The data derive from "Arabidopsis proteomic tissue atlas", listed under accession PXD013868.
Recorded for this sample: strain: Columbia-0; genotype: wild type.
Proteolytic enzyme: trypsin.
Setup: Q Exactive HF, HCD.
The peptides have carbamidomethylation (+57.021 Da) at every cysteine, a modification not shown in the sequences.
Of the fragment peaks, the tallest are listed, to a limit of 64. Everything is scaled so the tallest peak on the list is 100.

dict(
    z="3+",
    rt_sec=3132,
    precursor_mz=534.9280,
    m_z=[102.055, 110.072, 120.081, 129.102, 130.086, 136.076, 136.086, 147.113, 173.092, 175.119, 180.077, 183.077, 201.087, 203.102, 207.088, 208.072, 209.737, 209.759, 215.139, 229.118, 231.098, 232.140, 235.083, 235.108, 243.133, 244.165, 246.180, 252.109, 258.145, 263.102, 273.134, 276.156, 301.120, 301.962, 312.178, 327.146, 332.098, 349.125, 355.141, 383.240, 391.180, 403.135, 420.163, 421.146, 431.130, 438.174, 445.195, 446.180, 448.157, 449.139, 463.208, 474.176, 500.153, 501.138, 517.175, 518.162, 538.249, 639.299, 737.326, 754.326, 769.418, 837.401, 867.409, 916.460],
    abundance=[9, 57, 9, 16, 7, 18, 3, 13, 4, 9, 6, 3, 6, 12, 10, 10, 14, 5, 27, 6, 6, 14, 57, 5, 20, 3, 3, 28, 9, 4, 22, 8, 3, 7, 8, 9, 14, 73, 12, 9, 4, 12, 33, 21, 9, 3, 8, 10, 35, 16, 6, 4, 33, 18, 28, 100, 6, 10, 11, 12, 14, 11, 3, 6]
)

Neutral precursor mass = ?
With 1.00728 as the proton mass, (m/z − 1.00728) × 3 = 1601.762 Da.

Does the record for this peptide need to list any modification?
Yes. Present: oxidation on M7.

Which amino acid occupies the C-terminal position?
Residue: lysine (K).

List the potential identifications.
IESDLEM[Oxidation]GDTIHVK [99%]

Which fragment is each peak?
110.072 = Imm-H; 215.139 = a2; 243.133 = b2; 129.102 = y1-H2O; 769.418 = y7; 147.113 = y1; 102.055 = Imm-E; 383.240 = y3; 445.195 = b4; 130.086 = y1-NH3; 916.460 = y8; 246.180 = y2

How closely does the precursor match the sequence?
m/z (calc) = 534.9275; error = +0.9 ppm.

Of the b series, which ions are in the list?
b2 and b4.

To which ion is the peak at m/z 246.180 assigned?
The peak at m/z 246.180 is y2: the last 2 residues (VK), charge 1+.

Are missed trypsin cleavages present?
No missed sites.